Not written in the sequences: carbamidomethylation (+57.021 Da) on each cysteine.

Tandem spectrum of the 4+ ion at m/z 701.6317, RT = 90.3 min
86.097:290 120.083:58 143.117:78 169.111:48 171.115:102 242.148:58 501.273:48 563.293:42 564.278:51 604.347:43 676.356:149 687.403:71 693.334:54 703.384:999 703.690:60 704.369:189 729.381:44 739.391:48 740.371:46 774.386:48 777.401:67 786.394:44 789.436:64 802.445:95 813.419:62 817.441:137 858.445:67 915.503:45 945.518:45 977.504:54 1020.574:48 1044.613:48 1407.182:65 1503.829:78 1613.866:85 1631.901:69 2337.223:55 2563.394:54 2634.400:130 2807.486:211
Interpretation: GLALICHPNPVQGGTMLNKVVSTLQR
Estimated probability: 0.40
Could also be: GIALICHPNPVQGGTMLNKVVSTLQR 0.15
The sequence fits with Ile and with Leu.
Observed mass: 2802.498 Da
Assigned peaks under the best match:
immonium L/I 86.097
a2 143.117
b2 171.115
b3 242.148
y5 604.347
y9 1044.613
y14 1503.829
y15-18 1613.866
y15 1631.901

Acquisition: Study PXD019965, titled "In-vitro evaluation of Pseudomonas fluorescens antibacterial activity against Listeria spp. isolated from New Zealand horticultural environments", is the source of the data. Biological source: Pseudomonas fluorescens. The sample: material: cells; medium: BHI broth; time: 24 h growth; extract: whole-cell lysate, tryptic digest. The digestion used trypsin. Mass spectrometer: TripleTOF 6600.